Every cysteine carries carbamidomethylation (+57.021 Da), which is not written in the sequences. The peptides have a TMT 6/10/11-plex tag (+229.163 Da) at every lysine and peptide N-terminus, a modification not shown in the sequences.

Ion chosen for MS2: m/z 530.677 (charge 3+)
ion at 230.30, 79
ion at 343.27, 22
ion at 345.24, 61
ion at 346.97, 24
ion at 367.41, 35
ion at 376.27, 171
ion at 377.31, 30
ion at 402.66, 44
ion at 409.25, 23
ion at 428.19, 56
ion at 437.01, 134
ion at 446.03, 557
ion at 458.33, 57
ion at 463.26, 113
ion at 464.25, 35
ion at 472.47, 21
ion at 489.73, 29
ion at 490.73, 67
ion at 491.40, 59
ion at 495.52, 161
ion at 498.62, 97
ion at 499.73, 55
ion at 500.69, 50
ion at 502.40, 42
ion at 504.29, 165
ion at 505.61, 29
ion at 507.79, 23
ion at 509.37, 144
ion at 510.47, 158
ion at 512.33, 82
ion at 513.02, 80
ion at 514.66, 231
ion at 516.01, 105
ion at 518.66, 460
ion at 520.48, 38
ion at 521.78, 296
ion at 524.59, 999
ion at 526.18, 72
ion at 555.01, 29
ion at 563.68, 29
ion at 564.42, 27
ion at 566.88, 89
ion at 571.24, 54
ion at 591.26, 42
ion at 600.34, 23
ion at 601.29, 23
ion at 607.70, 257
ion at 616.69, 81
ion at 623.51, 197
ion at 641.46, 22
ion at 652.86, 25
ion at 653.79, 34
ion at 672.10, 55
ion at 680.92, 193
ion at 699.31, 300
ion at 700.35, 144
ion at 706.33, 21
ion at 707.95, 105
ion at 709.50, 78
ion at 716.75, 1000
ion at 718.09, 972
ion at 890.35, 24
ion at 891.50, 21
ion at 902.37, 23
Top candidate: DLLQSAKK (confidence 99%)
Modifications: only the fixed ones
Theoretical neutral mass: 1589.0121 Da
Cleavages seen: 5 of 7
Neutral mass: 1589.009 Da
Peak identities: 524.59: parent-H2O^3+, 446.03: y4^2+, 699.31: b4, 607.70: b7^2+, 623.51: y7^2+, 376.27: y1, 510.47: y5^2+, 700.35: b4 isotope, 566.88: y6^2+, 345.24: b1, 458.33: b2, 571.24: b3, 377.31: y1 isotope

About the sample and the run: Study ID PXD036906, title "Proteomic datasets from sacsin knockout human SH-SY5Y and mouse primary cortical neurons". In terms of species, the sample is from Mus musculus. Proteolytic enzyme: trypsin. Fragmentation by CID. Fragment tolerance: 0.5 m/z.